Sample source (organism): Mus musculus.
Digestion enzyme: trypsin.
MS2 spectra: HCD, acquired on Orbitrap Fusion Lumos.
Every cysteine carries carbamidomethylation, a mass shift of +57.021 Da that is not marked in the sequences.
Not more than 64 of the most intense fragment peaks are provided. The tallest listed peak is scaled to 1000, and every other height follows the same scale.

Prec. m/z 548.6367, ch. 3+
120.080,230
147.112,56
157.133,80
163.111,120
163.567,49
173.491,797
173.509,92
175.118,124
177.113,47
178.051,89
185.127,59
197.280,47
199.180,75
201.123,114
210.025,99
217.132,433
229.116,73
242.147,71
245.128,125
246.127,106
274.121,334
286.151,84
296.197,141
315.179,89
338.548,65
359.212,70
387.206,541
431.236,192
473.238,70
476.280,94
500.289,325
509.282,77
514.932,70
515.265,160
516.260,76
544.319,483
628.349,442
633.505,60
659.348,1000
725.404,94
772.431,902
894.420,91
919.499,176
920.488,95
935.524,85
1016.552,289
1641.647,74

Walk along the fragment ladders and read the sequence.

Neutral precursor mass: 1642.888 Da, from m/z 548.6367 at charge 3+.

y series (read from the C-terminus; start 19.018, water plus a proton):
y1 175.118: +156.100 = R
y3 431.236: +256.118 = possibly Q + Q
y4 544.319: +113.083 = L/I
y5 659.348: +115.029 = D
y6 772.431: +113.083 = L/I
y7 919.499: +147.068 = F
y8 1016.552: +97.053 = P
How far from the last y ion to MH+? 627.34 = residues left unassigned

Stepping through the b ions from the N-terminus, beginning from a proton (1.007):
b2 274.121: +273.114 = tentatively C(+57.02) + L/I, or S + W, order unknown
b3 387.206: +113.085 = L/I
b4 500.289: +113.083 = L/I
b5 628.349: +128.060 = Q
b6 725.404: +97.055 = P

The steps fix {273.114}LLQPFLDL{256.118}R, where a mass stands for residues that they leave open. L stands for leucine or isoleucine, which have the same mass.

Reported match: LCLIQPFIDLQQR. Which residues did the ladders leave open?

LC[+57.0215] accounts for the 273.114 gap (calc. 273.115).
QQ accounts for the 256.118 gap (calc. 256.117).
Its calculated mass is 1642.886 Da, and the precursor gives 1642.888.

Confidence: secure
Fragment annotation: 120.080 (imm(F)), 175.118 (y1+), 201.123 (int(ID-CO)), 217.132 (int(PF-CO)), 229.116 (int(ID)), 245.128 (int(PF)), 246.127 (a2+), 274.121 (b2+), 286.151 (y2-NH3+), 359.212 (a3+), 387.206 (b3+), 431.236 (y3+), 473.238 (int(PFID)), 500.289 (b4+), 515.265 (int(CLIQ)), 544.319 (y4+), 628.349 (b5+), 659.348 (y5+), 725.404 (b6+), 772.431 (y6+), 919.499 (y7+), 1016.552 (y8+)